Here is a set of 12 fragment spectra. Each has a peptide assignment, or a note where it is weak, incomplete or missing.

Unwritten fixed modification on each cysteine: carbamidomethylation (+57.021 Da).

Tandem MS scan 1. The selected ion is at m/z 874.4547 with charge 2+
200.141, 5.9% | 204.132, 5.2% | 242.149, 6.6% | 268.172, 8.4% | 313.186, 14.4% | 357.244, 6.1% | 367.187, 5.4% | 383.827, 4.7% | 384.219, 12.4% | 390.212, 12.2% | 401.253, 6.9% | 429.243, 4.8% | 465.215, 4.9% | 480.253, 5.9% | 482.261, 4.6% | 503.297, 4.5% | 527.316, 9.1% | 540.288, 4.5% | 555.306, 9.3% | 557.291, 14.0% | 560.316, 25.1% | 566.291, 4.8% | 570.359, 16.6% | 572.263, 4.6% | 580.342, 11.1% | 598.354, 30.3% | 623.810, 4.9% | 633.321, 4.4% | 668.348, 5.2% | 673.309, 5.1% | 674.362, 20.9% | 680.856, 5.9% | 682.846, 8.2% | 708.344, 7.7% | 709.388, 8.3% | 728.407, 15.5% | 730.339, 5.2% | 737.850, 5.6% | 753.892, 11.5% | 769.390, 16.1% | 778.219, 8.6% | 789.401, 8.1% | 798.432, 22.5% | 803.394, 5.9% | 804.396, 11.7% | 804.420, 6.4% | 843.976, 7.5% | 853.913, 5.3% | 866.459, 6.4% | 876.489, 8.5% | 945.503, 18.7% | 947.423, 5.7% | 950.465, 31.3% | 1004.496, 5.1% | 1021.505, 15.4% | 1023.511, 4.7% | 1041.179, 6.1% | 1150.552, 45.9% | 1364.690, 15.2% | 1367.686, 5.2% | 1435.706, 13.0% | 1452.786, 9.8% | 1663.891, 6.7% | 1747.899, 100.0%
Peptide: AVAAAK[+86.0368]EAFENGLWGK
Confidence: probable, 90%
Labelled peaks: {"precursor": 1747.899, "y10": 1150.552, "y8": 950.465, "b6": 598.354, "y5": 560.316, "b8": 798.432, "y6": 674.362, "b9": 945.503, "a6": 570.359, "y9": 1021.505, "y11": 1364.690, "b4": 313.186, "y12": 1435.706, "b5": 384.219, "y3": 390.212, "y13^2": 753.892, "b6-H2O": 580.342, "b7-H2O": 709.388, "y11^2": 682.846, "y14^2": 789.401, "b3": 242.149, "y7": 803.394, "y2": 204.132, "y9-NH3": 1004.496, "y4": 503.297}

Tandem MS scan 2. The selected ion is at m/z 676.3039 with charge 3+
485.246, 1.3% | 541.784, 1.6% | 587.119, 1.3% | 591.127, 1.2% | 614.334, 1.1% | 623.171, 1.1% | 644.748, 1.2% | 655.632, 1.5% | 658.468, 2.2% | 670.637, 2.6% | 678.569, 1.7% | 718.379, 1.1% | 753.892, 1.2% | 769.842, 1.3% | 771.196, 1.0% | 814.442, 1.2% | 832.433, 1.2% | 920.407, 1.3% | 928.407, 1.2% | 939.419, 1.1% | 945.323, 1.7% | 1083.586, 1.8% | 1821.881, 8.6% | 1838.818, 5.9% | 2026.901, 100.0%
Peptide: TSHEEMDDLHQK[+86.0368]WER
Confidence: outside chance, 35%
Labelled peaks: {"y13": 1838.818, "precursor-NH3^3": 670.637, "b8": 945.323, "y7^2": 541.784, "y6^2": 485.246, "y5": 832.433}

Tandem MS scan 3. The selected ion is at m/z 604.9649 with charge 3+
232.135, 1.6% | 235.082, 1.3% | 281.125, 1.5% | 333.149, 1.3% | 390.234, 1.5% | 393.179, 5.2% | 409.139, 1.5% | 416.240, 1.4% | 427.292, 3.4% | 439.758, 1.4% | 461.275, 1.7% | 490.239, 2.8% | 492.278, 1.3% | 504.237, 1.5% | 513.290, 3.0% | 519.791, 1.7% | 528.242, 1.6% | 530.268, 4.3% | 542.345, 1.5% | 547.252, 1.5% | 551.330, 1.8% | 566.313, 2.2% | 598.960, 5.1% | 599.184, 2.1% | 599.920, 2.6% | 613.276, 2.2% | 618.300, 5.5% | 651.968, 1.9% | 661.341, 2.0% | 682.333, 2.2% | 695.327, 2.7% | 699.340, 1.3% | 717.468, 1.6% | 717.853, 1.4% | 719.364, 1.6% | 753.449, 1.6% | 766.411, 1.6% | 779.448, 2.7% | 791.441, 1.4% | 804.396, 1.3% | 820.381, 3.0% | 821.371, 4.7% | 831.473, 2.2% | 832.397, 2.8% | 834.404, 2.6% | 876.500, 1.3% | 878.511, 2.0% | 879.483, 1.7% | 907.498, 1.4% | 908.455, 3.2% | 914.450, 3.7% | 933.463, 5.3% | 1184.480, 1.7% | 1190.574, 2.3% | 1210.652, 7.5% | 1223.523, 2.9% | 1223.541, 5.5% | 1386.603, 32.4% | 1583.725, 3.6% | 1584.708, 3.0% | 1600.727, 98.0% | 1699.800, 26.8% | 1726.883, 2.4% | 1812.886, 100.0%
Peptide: LVK[+86.0368]YDEFHDYLER
Confidence: probable, 90%
Labelled peaks: {"precursor": 1812.886, "y11": 1600.727, "y10": 1386.603, "y12": 1699.800, "y9": 1223.541, "precursor-H2O^3": 598.960, "y11-NH3": 1583.725, "b3": 427.292, "y7^2": 490.239, "y6": 832.397, "y5": 695.327}

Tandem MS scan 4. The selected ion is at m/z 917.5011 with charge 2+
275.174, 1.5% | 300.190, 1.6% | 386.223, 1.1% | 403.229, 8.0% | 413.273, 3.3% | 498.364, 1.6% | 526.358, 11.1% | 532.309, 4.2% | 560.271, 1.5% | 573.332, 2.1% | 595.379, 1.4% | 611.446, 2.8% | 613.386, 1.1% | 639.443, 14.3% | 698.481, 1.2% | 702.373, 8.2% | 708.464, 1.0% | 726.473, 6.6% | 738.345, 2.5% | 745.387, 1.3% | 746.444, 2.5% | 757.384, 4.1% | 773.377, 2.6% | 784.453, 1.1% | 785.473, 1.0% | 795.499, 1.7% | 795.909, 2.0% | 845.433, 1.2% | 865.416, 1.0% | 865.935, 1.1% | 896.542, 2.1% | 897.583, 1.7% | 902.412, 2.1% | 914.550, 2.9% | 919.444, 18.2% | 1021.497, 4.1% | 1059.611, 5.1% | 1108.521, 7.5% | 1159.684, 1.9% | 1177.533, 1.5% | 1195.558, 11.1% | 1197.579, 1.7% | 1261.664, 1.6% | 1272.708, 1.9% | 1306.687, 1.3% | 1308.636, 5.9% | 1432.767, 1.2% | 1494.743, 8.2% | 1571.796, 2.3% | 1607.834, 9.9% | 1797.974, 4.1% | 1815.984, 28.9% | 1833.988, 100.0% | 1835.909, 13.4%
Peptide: GSLSNTNVEALK[+86.0368]NLASK at M+2
Confidence: outside chance, 35%
Labelled peaks: {"y9": 1059.611, "y5": 532.309, "b8": 773.377, "y6": 746.444, "b9": 902.412, "y11": 1272.708, "b6": 560.271, "a8": 745.387}

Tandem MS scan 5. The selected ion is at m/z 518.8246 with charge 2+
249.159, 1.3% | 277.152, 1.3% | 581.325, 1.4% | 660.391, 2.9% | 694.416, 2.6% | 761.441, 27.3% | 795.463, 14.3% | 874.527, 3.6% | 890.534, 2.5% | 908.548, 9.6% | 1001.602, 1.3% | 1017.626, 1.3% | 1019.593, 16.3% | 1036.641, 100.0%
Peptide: KLTLK[+86.0368]GYK
Confidence: favoured, 80%
Alternatives: KLTLKGYK[+86.0368] (outside chance, 5%)
The peaks do not settle the modification site.
Labelled peaks (first sequence): {"precursor": 1036.641, "y6": 795.463, "y7": 908.548, "y5": 694.416, "b7": 890.534, "y4": 581.325}

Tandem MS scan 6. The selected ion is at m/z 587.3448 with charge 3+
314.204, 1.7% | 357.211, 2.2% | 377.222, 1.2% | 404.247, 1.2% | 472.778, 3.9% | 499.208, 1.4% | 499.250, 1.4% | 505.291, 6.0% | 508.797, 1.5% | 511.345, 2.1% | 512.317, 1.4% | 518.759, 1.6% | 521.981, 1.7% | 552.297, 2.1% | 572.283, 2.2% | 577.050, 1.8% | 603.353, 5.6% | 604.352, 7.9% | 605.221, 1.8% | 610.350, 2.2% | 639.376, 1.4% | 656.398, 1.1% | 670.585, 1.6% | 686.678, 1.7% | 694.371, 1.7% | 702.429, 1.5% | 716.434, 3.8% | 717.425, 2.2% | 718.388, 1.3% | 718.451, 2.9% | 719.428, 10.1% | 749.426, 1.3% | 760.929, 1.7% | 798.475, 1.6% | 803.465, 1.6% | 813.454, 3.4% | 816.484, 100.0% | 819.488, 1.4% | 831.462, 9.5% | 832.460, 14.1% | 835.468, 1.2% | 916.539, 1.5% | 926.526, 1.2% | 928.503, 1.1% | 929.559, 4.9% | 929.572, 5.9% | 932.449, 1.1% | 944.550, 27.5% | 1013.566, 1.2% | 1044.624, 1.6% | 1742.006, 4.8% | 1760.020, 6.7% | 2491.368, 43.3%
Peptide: KVEFVLDLPK[+86.0368]TVTGK
Confidence: probable, 90%
Labelled peaks: {"y7": 816.484, "b8": 944.550, "y6": 719.428, "b7": 831.462, "precursor": 1760.020, "y5": 505.291, "y8": 929.572, "b5": 603.353, "b8^2": 472.778, "b6": 716.434, "b7-H2O": 813.454, "b3": 357.211, "a7": 803.465, "y7-H2O": 798.475, "b8-H2O": 926.526, "y4": 404.247}

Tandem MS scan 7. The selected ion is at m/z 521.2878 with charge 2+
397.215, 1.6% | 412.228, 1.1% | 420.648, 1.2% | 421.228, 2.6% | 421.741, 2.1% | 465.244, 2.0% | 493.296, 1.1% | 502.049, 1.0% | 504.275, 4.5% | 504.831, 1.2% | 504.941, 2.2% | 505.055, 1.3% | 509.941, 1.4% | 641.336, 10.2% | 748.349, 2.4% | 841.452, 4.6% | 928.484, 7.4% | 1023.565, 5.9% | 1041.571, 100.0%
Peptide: LSSLHK[+86.0368]DR
Confidence: probable, 90%
Labelled peaks: {"precursor": 1041.571, "y4": 641.336, "y7": 928.484, "y6": 841.452, "y3": 504.275, "y6^2": 421.228, "y6-H2O^2": 412.228}

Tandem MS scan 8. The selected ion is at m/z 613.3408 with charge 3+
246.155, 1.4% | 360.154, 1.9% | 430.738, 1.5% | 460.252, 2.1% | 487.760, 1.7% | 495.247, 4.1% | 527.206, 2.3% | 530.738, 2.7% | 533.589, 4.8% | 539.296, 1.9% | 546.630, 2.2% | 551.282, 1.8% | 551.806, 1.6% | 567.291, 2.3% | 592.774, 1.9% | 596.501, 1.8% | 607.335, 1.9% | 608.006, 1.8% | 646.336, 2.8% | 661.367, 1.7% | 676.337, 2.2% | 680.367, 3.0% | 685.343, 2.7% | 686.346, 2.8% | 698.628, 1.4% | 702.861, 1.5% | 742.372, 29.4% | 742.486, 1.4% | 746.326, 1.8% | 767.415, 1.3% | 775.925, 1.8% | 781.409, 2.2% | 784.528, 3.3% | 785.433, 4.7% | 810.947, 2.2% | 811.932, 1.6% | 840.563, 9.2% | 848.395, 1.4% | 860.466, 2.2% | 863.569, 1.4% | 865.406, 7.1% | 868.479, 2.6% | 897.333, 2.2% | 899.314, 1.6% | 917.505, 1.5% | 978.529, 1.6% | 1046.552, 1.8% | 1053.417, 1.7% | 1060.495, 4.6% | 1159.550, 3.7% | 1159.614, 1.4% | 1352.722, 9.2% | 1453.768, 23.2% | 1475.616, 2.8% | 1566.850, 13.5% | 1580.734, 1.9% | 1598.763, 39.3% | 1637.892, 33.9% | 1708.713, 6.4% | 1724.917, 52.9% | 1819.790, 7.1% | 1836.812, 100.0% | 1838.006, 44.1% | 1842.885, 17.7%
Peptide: ISALTGHLANK[+86.0368]EAEVAK
Confidence: probable, 85%
Labelled peaks: {"y16": 1724.917, "precursor": 1838.006, "y15": 1637.892, "y13": 1453.768, "y14": 1566.850, "y12": 1352.722, "b7": 680.367, "y6": 646.336, "b15^2": 810.947, "y15^3": 546.630, "y7": 860.466, "precursor-H2O^3": 607.335, "y8^2": 487.760, "b12^2": 661.367, "b10": 978.529, "y7^2": 430.738}

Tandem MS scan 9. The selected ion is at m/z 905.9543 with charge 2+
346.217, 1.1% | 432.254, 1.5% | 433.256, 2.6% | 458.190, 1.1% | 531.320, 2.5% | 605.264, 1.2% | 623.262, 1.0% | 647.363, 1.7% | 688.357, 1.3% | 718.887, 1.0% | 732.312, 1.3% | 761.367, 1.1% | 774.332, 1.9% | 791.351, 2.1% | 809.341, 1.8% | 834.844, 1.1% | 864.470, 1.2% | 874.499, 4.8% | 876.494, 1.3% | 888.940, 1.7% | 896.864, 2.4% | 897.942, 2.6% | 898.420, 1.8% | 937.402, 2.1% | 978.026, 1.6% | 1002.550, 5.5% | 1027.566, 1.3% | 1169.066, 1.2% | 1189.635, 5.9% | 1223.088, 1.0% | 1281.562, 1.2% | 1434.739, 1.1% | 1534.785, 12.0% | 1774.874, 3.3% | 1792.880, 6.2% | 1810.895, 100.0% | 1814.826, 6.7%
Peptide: EFTGSTWQEK[+86.0368]VSAVR
Confidence: uncertain, 40%
Labelled peaks: {"precursor": 1810.895, "y13": 1534.785, "y8": 1002.550, "y7": 874.499, "y5": 531.320, "b8": 937.402, "b7": 809.341, "y4": 432.254, "b6": 623.262}

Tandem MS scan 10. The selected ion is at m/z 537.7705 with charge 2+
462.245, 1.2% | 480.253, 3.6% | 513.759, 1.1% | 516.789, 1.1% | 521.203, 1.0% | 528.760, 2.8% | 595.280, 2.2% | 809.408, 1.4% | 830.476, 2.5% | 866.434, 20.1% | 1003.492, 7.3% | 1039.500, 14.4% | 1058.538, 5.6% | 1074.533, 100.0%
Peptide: AHGK[+86.0368]DFASR
Confidence: probable, 90%
Labelled peaks: {"precursor": 1074.533, "y7": 866.434, "y8": 1003.492, "b4": 480.253, "precursor-H2O^2": 528.760, "b5": 595.280, "y6": 809.408, "b4-H2O": 462.245}

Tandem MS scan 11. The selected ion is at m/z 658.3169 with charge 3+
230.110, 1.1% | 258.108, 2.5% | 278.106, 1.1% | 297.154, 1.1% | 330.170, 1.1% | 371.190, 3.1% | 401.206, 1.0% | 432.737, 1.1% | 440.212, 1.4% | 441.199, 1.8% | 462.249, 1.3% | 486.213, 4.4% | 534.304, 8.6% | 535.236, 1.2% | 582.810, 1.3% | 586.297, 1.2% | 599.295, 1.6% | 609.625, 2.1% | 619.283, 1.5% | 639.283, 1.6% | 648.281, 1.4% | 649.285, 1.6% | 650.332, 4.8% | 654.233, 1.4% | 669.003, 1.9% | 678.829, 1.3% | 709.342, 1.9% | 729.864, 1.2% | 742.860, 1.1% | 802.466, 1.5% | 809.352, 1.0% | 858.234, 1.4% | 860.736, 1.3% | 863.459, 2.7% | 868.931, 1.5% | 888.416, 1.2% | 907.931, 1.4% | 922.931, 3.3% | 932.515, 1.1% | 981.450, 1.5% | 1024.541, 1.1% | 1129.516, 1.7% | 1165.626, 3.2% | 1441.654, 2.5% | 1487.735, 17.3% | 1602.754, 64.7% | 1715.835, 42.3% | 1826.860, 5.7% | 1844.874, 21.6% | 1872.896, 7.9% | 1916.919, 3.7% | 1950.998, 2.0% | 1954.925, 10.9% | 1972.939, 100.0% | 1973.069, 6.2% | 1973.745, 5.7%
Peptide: GAELDADHPGFK[+86.0368]DPVYR
Confidence: uncertain, 40%
Labelled peaks: {"precursor": 1972.939, "y13": 1602.754, "y14": 1715.835, "y15": 1844.874, "y12": 1487.735, "y4": 534.304, "y15-H2O": 1826.860, "b5": 486.213, "y15^2": 922.931, "b4": 371.190, "y6": 863.459, "b3": 258.108, "y9^2": 582.810, "a3": 230.110, "b8": 809.352}

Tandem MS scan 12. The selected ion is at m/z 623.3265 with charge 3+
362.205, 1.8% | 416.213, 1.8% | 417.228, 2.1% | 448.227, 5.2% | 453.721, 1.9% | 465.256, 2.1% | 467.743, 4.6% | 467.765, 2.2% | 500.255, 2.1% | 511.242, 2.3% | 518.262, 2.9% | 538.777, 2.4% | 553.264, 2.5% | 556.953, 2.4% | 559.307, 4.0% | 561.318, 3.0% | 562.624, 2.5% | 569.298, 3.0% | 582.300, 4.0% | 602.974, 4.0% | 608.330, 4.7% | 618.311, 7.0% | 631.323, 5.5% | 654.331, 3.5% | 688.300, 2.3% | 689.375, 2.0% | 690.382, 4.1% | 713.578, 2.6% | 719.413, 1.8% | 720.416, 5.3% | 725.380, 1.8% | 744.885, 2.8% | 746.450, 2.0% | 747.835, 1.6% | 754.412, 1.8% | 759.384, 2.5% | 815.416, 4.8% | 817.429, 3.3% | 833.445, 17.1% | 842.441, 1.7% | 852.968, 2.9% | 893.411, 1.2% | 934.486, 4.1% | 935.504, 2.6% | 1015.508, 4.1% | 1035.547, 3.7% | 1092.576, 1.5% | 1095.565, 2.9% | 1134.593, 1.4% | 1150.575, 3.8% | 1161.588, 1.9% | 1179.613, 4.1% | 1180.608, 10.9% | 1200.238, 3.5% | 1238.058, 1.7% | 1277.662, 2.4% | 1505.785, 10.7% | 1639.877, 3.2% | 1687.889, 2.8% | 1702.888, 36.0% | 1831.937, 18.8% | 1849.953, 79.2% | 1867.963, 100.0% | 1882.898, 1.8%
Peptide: VHGPGIQSGTTNKPNK[+86.0368]F
Confidence: probable, 90%
Labelled peaks: {"precursor": 1867.963, "b16": 1702.888, "y6": 833.445, "b5": 448.227, "b9-H2O": 815.416, "b10^2": 467.743, "b10": 934.486, "y10": 1179.613, "y8": 1035.547, "y11^2": 654.331, "b6": 561.318, "b11^2": 518.262, "b15^2": 744.885, "b8-NH3": 759.384, "b13": 1277.662, "y6^2": 417.228, "b7": 689.375, "y10-H2O": 1161.588, "y5": 719.413, "y9": 1092.576}

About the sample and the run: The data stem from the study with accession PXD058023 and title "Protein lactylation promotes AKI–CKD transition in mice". Derived from Mus musculus. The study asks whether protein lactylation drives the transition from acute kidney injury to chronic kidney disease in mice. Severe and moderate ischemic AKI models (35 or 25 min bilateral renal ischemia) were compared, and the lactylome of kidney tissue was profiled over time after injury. Digest: trypsin. For these measurements the instrument was timsTOF Pro. Multiply charged fragments may be listed at their singly charged m/z, since the data were charge-deconvoluted.